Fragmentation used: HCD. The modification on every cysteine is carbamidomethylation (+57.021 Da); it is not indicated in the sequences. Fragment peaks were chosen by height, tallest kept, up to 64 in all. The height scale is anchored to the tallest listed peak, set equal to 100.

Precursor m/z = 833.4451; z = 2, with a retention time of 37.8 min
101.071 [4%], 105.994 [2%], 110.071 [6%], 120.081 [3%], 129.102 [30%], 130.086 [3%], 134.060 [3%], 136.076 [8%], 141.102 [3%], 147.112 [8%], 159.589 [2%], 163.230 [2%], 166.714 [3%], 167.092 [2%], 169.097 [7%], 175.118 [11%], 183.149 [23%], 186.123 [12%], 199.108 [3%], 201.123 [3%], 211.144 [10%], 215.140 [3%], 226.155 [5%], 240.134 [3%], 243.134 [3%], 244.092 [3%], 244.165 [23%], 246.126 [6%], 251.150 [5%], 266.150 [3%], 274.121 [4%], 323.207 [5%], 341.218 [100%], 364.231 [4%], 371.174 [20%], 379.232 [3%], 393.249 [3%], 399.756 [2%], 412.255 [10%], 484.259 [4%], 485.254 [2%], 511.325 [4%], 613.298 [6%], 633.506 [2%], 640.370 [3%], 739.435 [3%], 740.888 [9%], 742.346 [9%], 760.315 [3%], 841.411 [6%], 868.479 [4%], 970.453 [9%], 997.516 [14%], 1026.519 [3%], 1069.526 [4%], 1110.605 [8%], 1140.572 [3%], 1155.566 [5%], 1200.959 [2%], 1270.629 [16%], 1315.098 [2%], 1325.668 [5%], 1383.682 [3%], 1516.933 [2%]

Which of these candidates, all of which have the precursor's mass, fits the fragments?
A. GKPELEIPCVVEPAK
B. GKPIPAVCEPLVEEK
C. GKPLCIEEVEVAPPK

Pick C, GKPLCIEEVEVAPPK. How many b and y ions does each candidate match? 3 for A, 4 for B and 16 for C.

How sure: very high
Peaks accounted for: y1-H2O+ (129.102); y1-NH3+ (130.086); y1+ (147.112); b2-NH3+ (169.097); internal PL-CO (183.149); b2+ (186.123); internal PL (211.144); internal IE-CO (215.140); y2-H2O+ (226.155); internal IE (243.134); y2+ (244.165); internal LC-CO (246.126); b3-NH3+ (266.150); internal LC (274.121); y3-H2O+ (323.207); y3+ (341.218); internal PLC (371.174); b4-NH3+ (379.232); y4+ (412.255); internal PLCI (484.259); y5+ (511.325); internal PLCIE (613.298); y6+ (640.370); y7+ (739.435); y13++ (740.888); internal PLCIEE (742.346); y8+ (868.479); y9+ (997.516); b9+ (1026.519); y10+ (1110.605); b10+ (1155.566); y11+ (1270.629); b12+ (1325.668)